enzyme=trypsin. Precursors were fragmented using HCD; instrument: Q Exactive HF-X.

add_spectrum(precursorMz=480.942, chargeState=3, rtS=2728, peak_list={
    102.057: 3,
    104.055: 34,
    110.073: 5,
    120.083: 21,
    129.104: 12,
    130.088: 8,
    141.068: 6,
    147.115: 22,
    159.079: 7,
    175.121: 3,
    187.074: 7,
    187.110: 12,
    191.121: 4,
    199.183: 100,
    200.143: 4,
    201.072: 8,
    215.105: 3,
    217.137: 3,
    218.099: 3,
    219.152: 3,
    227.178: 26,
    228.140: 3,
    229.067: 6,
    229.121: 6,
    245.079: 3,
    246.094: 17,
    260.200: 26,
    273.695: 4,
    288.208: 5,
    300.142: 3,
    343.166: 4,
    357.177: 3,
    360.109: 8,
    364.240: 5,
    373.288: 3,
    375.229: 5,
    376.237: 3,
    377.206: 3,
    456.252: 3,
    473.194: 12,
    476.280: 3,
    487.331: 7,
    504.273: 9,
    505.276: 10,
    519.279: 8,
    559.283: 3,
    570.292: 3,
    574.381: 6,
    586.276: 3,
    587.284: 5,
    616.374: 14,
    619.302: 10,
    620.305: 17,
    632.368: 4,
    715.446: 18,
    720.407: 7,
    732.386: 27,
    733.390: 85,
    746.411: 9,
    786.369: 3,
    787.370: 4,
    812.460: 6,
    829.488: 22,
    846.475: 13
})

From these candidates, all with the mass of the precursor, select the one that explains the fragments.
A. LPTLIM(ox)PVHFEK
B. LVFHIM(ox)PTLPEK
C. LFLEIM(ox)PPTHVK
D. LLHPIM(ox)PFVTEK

Best fit: D
Matched ions (b and y): 1 for A, 2 for B, 2 for C and 7 for D.

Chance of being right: 0.99
Peak assignments:
199.183  a(2)
104.055  immonium M
227.178  b(2)
147.115  y(1)
120.083  immonium F
129.104  y(1)-18
130.088  y(1)-17
720.407  y(6)
574.381  b(5)
110.073  immonium H
364.240  b(3)
476.280  y(4)
377.206  y(3)
102.057  immonium E
Likely also present: MNVENIIK (2+), giving b(2) 246.094, y(2) 260.200, y(3) 373.288, y(4) 487.331, y(5) 616.374, y(6) 715.446, y(7) 829.488